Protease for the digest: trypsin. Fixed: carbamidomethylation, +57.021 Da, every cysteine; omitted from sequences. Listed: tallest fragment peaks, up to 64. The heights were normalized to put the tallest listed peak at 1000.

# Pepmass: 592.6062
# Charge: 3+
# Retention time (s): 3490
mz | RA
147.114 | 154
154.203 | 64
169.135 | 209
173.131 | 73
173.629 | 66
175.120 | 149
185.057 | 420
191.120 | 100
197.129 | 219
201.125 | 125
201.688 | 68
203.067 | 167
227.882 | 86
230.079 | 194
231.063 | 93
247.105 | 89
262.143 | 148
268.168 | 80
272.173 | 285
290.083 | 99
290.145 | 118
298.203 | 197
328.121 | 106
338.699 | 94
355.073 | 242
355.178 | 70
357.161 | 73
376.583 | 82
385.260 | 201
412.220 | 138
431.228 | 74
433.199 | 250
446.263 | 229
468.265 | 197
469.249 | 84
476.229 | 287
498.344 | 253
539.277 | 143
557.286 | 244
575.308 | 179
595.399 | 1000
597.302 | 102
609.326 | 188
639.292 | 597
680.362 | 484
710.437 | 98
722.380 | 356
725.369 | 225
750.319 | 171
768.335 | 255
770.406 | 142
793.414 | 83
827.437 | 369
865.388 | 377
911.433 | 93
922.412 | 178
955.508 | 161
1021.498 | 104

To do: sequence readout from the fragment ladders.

Precursor at m/z 592.6062 and 3+, hence neutral mass 1774.797 Da.

y-ion ladder, read starting at the C-terminus, from H2O plus a proton (19.018):
y1 175.120: +156.102 = R
y2 290.145: +115.025 = D
y3 476.229: +186.084 = W
y4 639.292: +163.063 = Y
y5 768.335: +129.043 = E
y6 865.388: +97.053 = P
y7 922.412: +57.024 = G
Final y -> MH+: 853.39 = an open gap

b ladder, starting at 1.007 for a proton, read from the N-terminus:
b? 355.178: +354.171 = an open gap
b? 468.265: +113.087 = L/I
b? 597.302: +129.037 = E
b? 725.369: +128.067 = Q
b? 911.433: +186.064 = maybe W, or A + D, or E + G; order not shown

Between the cleavages of b 725.369 and y 922.412, by the precursor mass: 129.03 = E

Sequence with mass gaps: [354.171]LEQEGPEYWDR. L is written for L/I.

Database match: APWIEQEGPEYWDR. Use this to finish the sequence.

APW accounts for the 354.171 gap (calc. 354.169).
Its calculated mass is 1774.795 Da, and the precursor gives 1774.797.

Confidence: 99%
What each peak is:
175.120: y1
290.145: y2
476.229: y3
639.292: y4
768.335: y5
865.388: y6
433.199: y6^2+
922.412: y7
355.178: b3
468.265: b4
597.302: b5
725.369: b6
911.433: b8
750.319: y5-18